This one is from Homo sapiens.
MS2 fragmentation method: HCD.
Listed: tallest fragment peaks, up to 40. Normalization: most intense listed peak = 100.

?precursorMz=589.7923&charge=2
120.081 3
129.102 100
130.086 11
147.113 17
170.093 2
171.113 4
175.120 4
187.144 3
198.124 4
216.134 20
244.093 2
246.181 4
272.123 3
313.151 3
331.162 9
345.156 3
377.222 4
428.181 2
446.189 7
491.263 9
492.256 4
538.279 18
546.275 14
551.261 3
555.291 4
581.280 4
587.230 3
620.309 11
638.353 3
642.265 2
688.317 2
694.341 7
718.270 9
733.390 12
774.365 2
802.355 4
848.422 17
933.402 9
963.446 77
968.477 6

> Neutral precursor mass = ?
First m/z − 1.00728, then × 2: 1177.570 Da.

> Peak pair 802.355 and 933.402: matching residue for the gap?
Observed difference: 131.047. Matching residue: methionine (M). Residue mass: 131.040.

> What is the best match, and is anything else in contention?
SKDDIENMVK
Assignment confidence: 0.99
Not ruled out: none found

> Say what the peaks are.
y1-H2O 129.102
y1-NH3 130.086
y1 147.113
b2-H2O 198.124
b2 216.134
internal-EN 244.093
y2 246.181
b3-H2O 313.151
b3 331.162
y3 377.222
b4-H2O 428.181
b4 446.189
y4 491.263
y9++ 546.275
precursor-NH3++ 581.280
y5 620.309
b6 688.317
y6 733.390
a7 774.365
b7 802.355
y7 848.422
b8 933.402
y8 963.446

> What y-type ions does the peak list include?
y1, y2, y3, y4, y5, y6, y7, y8 and y9.